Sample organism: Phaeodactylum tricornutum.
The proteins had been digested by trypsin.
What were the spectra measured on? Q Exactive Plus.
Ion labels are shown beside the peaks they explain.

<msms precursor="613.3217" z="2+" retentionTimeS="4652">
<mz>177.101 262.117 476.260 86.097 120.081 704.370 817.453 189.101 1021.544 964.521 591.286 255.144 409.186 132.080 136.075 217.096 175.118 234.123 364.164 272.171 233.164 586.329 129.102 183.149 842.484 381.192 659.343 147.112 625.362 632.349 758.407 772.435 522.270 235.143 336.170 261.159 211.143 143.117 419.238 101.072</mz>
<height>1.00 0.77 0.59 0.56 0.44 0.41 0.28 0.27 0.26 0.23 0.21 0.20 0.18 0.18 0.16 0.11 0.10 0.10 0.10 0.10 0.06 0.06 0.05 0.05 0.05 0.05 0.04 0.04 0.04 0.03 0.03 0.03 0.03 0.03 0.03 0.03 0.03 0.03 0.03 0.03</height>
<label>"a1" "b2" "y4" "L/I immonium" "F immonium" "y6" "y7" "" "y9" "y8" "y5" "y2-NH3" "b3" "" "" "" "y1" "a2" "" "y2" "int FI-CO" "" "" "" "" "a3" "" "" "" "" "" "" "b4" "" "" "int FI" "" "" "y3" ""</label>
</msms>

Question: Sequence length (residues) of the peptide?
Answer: 10 residues.

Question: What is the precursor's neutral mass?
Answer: The calculation (m/z − 1.00728) × 2 returns 1224.629 Da.

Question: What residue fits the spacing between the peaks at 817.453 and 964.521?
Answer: Here the gap is 147.068, a match for phenylalanine (F) with its residue mass of 147.068.

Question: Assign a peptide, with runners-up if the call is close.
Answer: {"(cam)-FGFILDGFPR": 0.85}

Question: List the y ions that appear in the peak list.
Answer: y1, y2, y3, y4, y5, y6, y7, y8 and y9.